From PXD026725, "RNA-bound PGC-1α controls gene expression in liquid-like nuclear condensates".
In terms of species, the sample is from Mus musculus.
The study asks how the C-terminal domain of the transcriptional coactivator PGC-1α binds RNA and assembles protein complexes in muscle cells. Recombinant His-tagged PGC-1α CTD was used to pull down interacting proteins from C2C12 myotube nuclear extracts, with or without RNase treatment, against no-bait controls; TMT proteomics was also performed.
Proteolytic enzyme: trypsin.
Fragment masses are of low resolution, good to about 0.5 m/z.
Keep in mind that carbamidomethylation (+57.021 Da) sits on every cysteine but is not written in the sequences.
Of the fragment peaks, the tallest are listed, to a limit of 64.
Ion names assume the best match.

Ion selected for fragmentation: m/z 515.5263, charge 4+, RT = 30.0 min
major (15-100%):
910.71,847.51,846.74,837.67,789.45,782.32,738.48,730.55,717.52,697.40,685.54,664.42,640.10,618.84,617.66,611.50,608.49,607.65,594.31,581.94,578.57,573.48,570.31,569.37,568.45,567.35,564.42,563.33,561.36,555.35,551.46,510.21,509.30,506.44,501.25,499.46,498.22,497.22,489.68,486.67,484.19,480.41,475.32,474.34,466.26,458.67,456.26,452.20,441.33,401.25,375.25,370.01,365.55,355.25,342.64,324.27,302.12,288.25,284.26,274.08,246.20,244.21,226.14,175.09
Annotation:
  246.20 y2 +VK
  375.25 y3 +E
  569.37 y5 +PP
  474.34 y8 2+ +HLK
  581.94 y10 2+ +TN
  617.66 y11 2+ +A
  717.52 y13 2+ +AE
  846.74 y15 2+ +EE
  910.71 y16 2+ +K
  497.22 b5
  697.40 y6 or b7
  570.31 y5 isotope
Hits: {"AAPKEEAEATNHLKPPEVK": "99%"}
Mods: none; Theoretical neutral mass: 2058.0746 Da; Mass error: +0.7 ppm; Share of listed intensity explained: 26%; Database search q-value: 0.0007; Taxon: Mus musculus